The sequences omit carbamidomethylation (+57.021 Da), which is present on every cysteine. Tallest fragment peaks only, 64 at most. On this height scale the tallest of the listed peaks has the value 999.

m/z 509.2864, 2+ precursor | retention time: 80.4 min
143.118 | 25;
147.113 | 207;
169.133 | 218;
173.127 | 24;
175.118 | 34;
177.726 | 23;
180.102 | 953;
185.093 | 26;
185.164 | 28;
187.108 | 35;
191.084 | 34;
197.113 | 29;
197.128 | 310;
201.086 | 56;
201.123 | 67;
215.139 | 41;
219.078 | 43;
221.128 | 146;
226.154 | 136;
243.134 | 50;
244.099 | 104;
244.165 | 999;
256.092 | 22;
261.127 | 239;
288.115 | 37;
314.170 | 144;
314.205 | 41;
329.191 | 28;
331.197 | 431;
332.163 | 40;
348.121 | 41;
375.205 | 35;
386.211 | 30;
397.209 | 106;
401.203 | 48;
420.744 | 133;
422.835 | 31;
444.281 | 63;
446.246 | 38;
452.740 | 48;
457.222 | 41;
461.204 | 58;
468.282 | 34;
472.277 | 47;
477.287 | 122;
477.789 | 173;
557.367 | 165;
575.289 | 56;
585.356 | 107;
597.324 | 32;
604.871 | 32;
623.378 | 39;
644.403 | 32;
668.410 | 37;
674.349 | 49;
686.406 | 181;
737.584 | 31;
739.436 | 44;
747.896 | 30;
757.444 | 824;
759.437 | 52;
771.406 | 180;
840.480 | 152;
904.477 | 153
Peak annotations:
147.113 y1 +K
244.165 y2 +P
331.197 y3 +S
444.281 y4 +L
557.367 y5 +L
686.406 y6 +E
757.444 y7 +A
904.477 y8 +M(ox)
452.740 y8 2+
261.127 b2 +LM(ox)
332.163 b3 +A
461.204 b4 +E
226.154 y2-H2O
314.170 y3-NH3
739.436 y7-H2O
840.480 y8-CH4SO
420.744 y8-CH4SO 2+
197.128 b2-CH4SO
397.209 b4-CH4SO
623.378 b6-CH4SO
477.287 precursor-CH4SO 2+
173.127 int LS-CO
185.093 int SP
191.084 int M(ox)A-CO
201.086 int AE
201.123 int LS
215.139 int EL-CO
219.078 int M(ox)A
243.134 int EL
314.205 int LLS
348.121 int M(ox)AE
Ranking:
* LM(ox)AELLSPK | 0.99
Modified residues: oxidation on M2
Molecular formula: C45H80N10O14S
Mass error: +0.6 ppm
Cleavages seen: 8 of 8
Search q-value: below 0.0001
Another precursor seems to contribute: TFPVEAPMK, charge 2, m/z 510.27; its peaks: y3 375.205, y4 446.246, y5 575.289, y6 674.349, y7 771.406

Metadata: Conditions of this sample: organism: Bdellovibrio bacteriovorus; material: cells; extract: whole cell extract; method: Q Exactive, HCD, 120 min gradient. The sample was digested using trypsin. The fragmentation method was HCD.